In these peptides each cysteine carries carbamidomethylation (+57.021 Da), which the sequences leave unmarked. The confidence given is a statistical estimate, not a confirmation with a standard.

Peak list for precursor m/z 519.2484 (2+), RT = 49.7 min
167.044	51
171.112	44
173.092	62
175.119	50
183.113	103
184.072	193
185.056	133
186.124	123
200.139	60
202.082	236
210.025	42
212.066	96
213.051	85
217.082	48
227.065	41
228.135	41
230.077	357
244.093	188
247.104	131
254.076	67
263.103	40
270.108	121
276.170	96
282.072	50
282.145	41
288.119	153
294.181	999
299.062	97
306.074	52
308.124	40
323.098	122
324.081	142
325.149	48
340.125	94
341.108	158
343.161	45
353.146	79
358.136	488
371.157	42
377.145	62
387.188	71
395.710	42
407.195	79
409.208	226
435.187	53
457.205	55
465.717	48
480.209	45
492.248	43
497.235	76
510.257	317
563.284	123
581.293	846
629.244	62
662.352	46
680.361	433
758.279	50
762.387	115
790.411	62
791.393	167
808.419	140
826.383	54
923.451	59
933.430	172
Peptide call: NDQVATDFK
Match confidence: 99%
PTMs: none | Formula: C44H68N12O17 | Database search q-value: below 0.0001 | Protein: Argininosuccinate lyase (argH, Q5LXC0) | Location: 115-123 | Precursor neutral mass: 1036.482 Da | Order not fixed by the main ion series: F8-K9
Ions assigned:
167.044	51 ?
171.112	44 VA internal
173.092	62 AT internal
175.119	50 ?
183.113	103 ?
184.072	193 ?
185.056	133 ?
186.124	123 ?
200.139	60 QV-CO internal
202.082	236 a2+
210.025	42 ?
212.066	96 b2-H2O+
213.051	85 b2-NH3+
217.082	48 TD internal
227.065	41 ?
228.135	41 QV internal
230.077	357 b2+
244.093	188 DQ internal
247.104	131 ?
254.076	67 ?
263.103	40 DF internal
270.108	121 ATD-H2O internal
276.170	96 y2-H2O+
282.072	50 ?
282.145	41 y5-H2O++
288.119	153 ATD internal
294.181	999 y2+
299.062	97 ?
306.074	52 ?
308.124	40 ?
323.098	122 ?
324.081	142 ?
325.149	48 ?
340.125	94 b3-H2O+
341.108	158 b3-NH3+
343.161	45 DQV internal
353.146	79 ?
358.136	488 b3+
371.157	42 ?
377.145	62 ?
387.188	71 VATD internal
395.710	42 y7-H2O++
407.195	79 ?
409.208	226 y3+
435.187	53 ATDF internal
457.205	55 b4+
465.717	48 ?
480.209	45 ?
492.248	43 y4-H2O+
497.235	76 ?
510.257	317 y4+
563.284	123 y5-H2O+
581.293	846 y5+
629.244	62 ?
662.352	46 y6-H2O+
680.361	433 y6+
758.279	50 ?
762.387	115 ?
790.411	62 y7-H2O+
791.393	167 y7-NH3+
808.419	140 y7+
826.383	54 ?
923.451	59 y8+
933.430	172 ?

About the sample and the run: The study covers Alteromonas macleodii and Ruegeria pomeroyi DSS-3. Recorded for this sample: strain: DSS-3; material: cells; medium: acetate. enzyme=trypsin. Spectra were acquired on Orbitrap Fusion.